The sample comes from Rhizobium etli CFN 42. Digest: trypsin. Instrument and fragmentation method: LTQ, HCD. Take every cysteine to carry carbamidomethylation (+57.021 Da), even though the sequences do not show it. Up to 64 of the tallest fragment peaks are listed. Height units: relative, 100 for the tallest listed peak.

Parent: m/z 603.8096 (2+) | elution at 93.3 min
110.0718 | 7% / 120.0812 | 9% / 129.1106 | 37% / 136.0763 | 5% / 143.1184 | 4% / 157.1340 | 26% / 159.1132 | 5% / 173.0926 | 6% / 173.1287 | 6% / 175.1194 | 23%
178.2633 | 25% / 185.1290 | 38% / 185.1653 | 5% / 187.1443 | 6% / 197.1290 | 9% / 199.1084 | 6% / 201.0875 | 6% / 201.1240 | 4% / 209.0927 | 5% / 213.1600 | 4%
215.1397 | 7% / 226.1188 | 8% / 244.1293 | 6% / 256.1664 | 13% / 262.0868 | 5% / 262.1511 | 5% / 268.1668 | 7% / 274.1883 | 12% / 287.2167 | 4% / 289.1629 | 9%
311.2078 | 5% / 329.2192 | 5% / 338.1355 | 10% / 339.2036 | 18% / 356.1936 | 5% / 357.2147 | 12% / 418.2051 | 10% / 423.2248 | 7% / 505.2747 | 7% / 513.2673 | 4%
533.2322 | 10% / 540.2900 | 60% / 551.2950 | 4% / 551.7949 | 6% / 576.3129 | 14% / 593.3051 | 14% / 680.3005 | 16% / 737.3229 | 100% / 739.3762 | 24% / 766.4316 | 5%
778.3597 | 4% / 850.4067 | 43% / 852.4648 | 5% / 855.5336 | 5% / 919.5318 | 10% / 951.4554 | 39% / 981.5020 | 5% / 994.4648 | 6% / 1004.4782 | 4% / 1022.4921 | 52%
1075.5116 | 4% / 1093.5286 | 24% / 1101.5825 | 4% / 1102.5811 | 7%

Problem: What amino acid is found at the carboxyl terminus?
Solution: Arginine (R)

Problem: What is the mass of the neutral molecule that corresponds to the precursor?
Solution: Mass (neutral) 1205.605 Da, computed as (m/z − 1.00728) × 2.

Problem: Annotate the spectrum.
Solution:
- 737.3229: y6
- 1022.4921: y9
- 850.4067: y7
- 951.4554: y8
- 185.1290: b2
- 157.1340: a2
- 1093.5286: y10
- 175.1194: y1
- 339.2036: b4-18
- 680.3005: y5
- 256.1664: b3
- 357.2147: b4
- 533.2322: y4
- 418.2051: y3
- 120.0812: imm(F)
- 289.1629: y2
- 197.1290: internal TL-18
- 226.1188: internal AAT-18
- 215.1397: internal TL
- 187.1443: internal TL-28
- 173.0926: internal AT
- 244.1293: internal AAT
- 329.2192: a4
- 1004.4782: y9-18
- 1075.5116: y10-18

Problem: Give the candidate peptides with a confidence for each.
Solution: IAATLGFDENR, probability 99%

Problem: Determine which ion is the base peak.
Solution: The peak at m/z 737.3229 is the ion y6, which here means the last 6 residues (GFDENR), charge 1+.

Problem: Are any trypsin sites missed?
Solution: Zero missed sites.

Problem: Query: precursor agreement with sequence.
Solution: theoretical_mz=603.8093; error=+0.5 ppm.

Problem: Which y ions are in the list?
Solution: y1, y2, y3, y4, y5, y6, y7, y8, y9 and y10.